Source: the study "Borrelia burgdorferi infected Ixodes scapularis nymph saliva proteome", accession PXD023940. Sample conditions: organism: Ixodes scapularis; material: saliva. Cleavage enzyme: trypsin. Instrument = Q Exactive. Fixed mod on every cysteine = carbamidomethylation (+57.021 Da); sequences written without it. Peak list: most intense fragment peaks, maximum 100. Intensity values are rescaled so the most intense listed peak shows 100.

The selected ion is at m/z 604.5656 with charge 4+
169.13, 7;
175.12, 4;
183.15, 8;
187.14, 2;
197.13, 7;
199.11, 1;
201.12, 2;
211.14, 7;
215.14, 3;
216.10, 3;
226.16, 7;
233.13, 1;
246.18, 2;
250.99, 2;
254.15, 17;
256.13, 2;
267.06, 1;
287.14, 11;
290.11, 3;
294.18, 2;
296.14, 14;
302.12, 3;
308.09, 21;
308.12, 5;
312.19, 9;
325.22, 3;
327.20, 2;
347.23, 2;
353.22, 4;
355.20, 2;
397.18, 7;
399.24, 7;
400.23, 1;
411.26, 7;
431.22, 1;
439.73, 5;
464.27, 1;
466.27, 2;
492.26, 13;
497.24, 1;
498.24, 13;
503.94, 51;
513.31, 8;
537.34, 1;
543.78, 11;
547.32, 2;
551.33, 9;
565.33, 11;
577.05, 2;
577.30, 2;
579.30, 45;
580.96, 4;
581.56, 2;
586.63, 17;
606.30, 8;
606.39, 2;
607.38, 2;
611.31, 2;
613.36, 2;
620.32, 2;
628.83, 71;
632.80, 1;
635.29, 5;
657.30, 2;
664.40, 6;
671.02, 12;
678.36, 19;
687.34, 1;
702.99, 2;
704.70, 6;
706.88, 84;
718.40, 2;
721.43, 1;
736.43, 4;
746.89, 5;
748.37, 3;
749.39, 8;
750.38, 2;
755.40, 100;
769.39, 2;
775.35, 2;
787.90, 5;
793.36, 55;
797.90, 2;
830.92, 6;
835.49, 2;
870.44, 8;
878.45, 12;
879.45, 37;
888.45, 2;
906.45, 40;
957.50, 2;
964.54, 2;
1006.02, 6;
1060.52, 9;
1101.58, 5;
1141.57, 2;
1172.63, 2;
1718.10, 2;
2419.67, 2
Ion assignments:
* 175.12 = y1
* 513.31 = y5
* 399.24 = y7 2+
* 543.78 = y9 2+
* 579.30 = y10 2+
* 628.83 = y11 2+
* 678.36 = y12 2+
* 706.88 = y13 2+
* 755.40 = y14 2+
* 503.94 = y14 3+
* 296.14 = b3
* 492.26 = b5
* 793.36 = b7
* 397.18 = b7 2+
* 906.45 = b8
* 1060.52 = b10
* 620.32 = y11-NH3 2+
* 746.89 = y14-NH3 2+
* 775.35 = b7-H2O
* 1141.57 = b11-H2O
* 878.45 = a8
* 169.13 = internal PV-CO
* 183.15 = internal LP-CO
* 197.13 = internal PV
* 211.14 = internal LP
* 254.15 = internal PGV
* 302.12 = internal WD
* 327.20 = internal GVVA
* 353.22 = internal PGVV
* 498.24 = internal PVWD
Proposed sequence: TGHPVWDLPGVVACEQRPLAGR
Confidence: 99%
Elemental formula: C106H167N33O30S; Theoretical neutral mass: 2414.2277 Da; Intensity explained: 67%; Bond coverage: 12 of 21; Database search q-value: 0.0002; Protein: Putative conserved secreted protein (A0A4D5RK52); Location: 270-291; Observed mass: 2414.233 Da; Residues whose order the peaks leave open: T1-H3, P4-V5, W6-D7, C14-E15, Q16-R17, P18-G21